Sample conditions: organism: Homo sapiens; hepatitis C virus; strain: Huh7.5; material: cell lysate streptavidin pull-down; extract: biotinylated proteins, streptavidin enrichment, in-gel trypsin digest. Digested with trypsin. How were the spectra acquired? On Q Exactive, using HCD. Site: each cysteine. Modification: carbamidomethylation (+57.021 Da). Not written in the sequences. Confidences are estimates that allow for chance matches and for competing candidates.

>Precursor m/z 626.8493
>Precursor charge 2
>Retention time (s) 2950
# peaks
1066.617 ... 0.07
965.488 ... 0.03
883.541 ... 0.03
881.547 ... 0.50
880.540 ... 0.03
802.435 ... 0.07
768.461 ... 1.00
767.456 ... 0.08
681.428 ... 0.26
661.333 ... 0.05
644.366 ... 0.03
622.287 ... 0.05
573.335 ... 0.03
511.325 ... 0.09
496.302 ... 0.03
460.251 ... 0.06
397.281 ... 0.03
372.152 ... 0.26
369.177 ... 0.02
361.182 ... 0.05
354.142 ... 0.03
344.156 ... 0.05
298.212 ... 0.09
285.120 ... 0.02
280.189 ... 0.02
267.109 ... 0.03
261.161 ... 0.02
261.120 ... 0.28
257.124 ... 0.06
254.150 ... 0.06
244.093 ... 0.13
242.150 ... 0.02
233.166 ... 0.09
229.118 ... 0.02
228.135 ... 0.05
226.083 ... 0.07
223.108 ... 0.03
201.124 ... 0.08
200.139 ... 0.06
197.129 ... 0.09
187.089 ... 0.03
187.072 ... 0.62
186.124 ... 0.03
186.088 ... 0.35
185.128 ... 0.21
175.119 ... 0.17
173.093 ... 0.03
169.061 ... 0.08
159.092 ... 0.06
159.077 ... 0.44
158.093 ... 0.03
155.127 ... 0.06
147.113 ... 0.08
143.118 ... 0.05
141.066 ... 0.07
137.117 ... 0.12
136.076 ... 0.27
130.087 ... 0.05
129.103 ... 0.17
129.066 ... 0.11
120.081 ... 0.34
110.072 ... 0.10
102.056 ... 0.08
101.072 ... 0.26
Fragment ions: 185.128 y1 +R[Label:13C(6)15N(4)], 298.212 y2 +L, 397.281 y3 +V, 511.325 y4 +N, 681.428 y6 +GL, 768.461 y7 +S, 881.547 y8 +I, 187.072 b2 +DA, 244.093 b3 +G, 372.152 b4 +Q, 496.302 y9-H2O++, 169.061 b2-H2O, 226.083 b3-H2O, 354.142 b4-H2O, 159.077 a2, 344.156 a4, 129.066 AG internal, 158.093 GQ-CO internal, 186.088 GQ internal, 200.139 LN-CO internal, 201.124 IS internal, 228.135 LN internal, 242.150 QI internal, 257.124 AGQ internal, 101.072 Imm-Q, 187.089 GQ internal M+1
Rank 1: DAGQISGLNVLR[Label:13C(6)15N(4)]
Confidence in the match: 99%
Modifications: a heavy SILAC label on R12 | Molecular formula: C46[13C]6H91N13[15N]4O18 | Monoisotopic mass: 1251.6811 Da | Matched intensity: 63% | Backbone bonds with an ion: 9 of 11 | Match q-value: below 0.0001 | Measured neutral mass: 1251.684 Da | Residues the ladder does not order: D1-A2, G7-L8